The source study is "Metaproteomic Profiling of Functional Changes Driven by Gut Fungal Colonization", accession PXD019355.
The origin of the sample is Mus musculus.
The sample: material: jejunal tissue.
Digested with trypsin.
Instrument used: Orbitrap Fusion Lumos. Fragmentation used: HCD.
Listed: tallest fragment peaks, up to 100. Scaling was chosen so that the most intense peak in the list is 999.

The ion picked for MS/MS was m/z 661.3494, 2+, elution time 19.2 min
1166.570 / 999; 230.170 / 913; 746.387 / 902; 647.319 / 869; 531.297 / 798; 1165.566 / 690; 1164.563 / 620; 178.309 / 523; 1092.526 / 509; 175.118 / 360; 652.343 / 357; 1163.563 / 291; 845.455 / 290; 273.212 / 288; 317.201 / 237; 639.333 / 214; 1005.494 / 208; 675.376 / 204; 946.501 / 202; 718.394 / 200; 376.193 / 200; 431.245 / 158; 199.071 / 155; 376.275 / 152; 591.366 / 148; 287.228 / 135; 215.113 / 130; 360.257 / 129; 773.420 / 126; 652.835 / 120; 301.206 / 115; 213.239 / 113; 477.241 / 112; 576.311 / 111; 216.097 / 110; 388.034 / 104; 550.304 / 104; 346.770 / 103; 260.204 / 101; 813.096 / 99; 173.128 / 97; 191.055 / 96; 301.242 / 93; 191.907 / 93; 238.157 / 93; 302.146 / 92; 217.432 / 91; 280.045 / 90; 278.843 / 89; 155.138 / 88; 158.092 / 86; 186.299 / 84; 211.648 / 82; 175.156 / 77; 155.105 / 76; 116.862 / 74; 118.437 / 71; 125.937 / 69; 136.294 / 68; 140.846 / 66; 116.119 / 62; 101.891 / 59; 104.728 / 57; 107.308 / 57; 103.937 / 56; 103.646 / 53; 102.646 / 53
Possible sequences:
- (tmt)-SNSEVVTGSGR 0.99
Calculated monoisotopic mass: 1320.6836 Da | Mass error: +0.5 ppm | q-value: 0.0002 | Protein match: Cytoplasmic FMR1-interacting protein 1 (Cyfip1, Q7TMB8) | Neutral mass: 1320.684 Da | Order taken from the database: S3-E4, G8-G10
Peak labels: {"intact tag": 230.170, "b5": 746.387, "b4": 647.319, "y1": 175.118, "precursor-H2O^2": 652.343, "b6": 845.455, "b1": 317.201, "y10": 1005.494, "y7": 675.376, "b7": 946.501, "a5": 718.394, "y4": 376.193, "b2": 431.245, "y2-NH3": 215.113, "precursor-NH3^2": 652.835, "y5": 477.241, "y6": 576.311, "y3-NH3": 302.146, "y1-NH3": 158.092}